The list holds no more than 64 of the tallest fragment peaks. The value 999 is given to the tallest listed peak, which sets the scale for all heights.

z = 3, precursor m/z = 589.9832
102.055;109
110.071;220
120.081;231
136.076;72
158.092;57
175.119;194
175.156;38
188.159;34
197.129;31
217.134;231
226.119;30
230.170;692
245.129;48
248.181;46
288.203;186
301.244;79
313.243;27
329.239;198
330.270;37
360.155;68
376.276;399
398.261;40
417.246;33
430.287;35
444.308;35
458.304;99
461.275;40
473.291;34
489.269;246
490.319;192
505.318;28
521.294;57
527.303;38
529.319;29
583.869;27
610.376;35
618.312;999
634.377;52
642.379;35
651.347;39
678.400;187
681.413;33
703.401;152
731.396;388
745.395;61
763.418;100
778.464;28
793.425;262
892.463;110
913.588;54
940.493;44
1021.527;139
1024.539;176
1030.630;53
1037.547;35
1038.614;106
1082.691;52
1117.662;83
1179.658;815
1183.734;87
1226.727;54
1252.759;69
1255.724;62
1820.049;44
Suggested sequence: (+229.16)-VC(+57.02)EIPFN(+0.98)STNK(+229.16) [99%]
Monoisotopic mass: 1766.9279 Da
Error: -0.1 ppm
From protein: Potassium-transporting ATPase alpha chain 1 (ATP4A, P20648)
Protein positions: 488-498
Residues whose order the peaks leave open: S8-T9
Fragment assignments:
102.055;109 imm. E
110.071;220 unassigned
120.081;231 imm. F
136.076;72 unassigned
158.092;57 unassigned
175.119;194 unassigned
175.156;38 unassigned
188.159;34 unassigned
197.129;31 unassigned
217.134;231 int PF-CO
226.119;30 unassigned
230.170;692 tag ion
245.129;48 int PF
248.181;46 unassigned
288.203;186 unassigned
301.244;79 a1
313.243;27 unassigned
329.239;198 b1
330.270;37 unassigned
360.155;68 int PFN(+0.98)
376.276;399 y1
398.261;40 unassigned
417.246;33 unassigned
430.287;35 unassigned
444.308;35 unassigned
458.304;99 unassigned
461.275;40 a2
473.291;34 y2-NH3
489.269;246 b2
490.319;192 y2
505.318;28 unassigned
521.294;57 unassigned
527.303;38 unassigned
529.319;29 unassigned
583.869;27 unassigned
610.376;35 unassigned
618.312;999 b3
634.377;52 unassigned
642.379;35 unassigned
651.347;39 unassigned
678.400;187 y4
681.413;33 unassigned
703.401;152 a4
731.396;388 b4
745.395;61 unassigned
763.418;100 unassigned
778.464;28 unassigned
793.425;262 y5
892.463;110 unassigned
913.588;54 unassigned
940.493;44 y6
1021.527;139 unassigned
1024.539;176 unassigned
1030.630;53 unassigned
1037.547;35 y7
1038.614;106 unassigned
1082.691;52 unassigned
1117.662;83 unassigned
1179.658;815 unassigned
1183.734;87 unassigned
1226.727;54 unassigned
1252.759;69 unassigned
1255.724;62 unassigned
1820.049;44 unassigned

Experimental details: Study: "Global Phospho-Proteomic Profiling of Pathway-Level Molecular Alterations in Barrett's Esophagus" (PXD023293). Taxon: Homo sapiens. Sample conditions: material: esophageal biopsy; multiplexed: Barrett's esophagus, paired adjacent normal and non-Barrett's control biopsies. Digestion of the proteins employed trypsin. MS instrument: Q Exactive HF-X. Processing: isotope clusters collapsed and converted to charge 1; other peaks left as measured.